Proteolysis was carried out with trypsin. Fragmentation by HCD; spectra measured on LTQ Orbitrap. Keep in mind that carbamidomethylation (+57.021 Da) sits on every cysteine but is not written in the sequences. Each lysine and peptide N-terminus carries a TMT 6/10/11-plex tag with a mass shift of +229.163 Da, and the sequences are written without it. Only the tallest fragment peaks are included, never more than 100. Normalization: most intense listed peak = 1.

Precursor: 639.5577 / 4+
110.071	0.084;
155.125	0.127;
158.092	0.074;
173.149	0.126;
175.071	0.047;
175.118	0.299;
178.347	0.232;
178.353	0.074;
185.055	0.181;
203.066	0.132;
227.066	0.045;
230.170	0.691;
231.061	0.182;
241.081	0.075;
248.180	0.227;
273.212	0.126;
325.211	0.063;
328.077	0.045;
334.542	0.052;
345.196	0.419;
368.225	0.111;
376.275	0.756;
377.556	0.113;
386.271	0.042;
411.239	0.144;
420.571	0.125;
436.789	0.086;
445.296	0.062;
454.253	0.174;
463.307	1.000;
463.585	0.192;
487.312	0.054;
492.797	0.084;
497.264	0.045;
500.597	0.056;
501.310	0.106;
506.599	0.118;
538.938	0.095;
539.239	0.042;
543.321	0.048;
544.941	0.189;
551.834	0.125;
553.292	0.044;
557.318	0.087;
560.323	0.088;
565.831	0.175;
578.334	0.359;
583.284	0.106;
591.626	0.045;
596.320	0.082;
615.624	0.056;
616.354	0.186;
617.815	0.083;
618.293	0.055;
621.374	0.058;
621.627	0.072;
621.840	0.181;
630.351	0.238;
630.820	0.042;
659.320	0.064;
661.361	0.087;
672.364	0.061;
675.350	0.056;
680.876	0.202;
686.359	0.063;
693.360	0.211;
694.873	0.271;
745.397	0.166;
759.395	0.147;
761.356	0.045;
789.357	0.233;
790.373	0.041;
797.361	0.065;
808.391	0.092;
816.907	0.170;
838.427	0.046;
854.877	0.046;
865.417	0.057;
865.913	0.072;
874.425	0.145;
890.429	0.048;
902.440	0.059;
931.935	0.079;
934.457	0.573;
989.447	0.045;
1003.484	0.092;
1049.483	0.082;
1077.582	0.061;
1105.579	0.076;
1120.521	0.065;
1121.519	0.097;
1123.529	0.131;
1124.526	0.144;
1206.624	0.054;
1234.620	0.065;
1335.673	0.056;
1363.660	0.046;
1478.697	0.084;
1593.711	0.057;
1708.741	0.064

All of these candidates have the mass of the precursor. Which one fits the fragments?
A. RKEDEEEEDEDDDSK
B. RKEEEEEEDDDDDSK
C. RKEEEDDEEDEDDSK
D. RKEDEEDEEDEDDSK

The peptide is RKEEEEEEDDDDDSK (B).

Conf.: 99%
Interpreted peaks: internal DS-CO at 175.071, internal DS-H2O at 185.055, internal DS at 203.066, whole tag at 230.170, internal DD at 231.061, b4+++ at 334.542, y1+ at 376.275, b5+++ at 377.556, b1+ at 386.271, b6+++ at 420.571, b3++ at 436.789, y2-H2O+ at 445.296, y2+ at 463.307, b7+++ at 463.585, b4-NH3++ at 492.797, b4++ at 501.310, b8+++ at 506.599, b9+++ at 544.941, b5-NH3++ at 557.318, y3-H2O+ at 560.323, b5++ at 565.831, y3+ at 578.334, b10+++ at 583.284, b11+++ at 621.627, b6-NH3++ at 621.840, b6++ at 630.351, y4-H2O+ at 675.350, b7-NH3++ at 686.359, y4+ at 693.360, b7++ at 694.873, internal KEEE at 745.397, b8++ at 759.395, y5-H2O+ at 790.373, y5+ at 808.391, b9++ at 816.907, b10-H2O++ at 865.417, b10-NH3++ at 865.913, b10++ at 874.425, b11++ at 931.935, b12++ at 989.447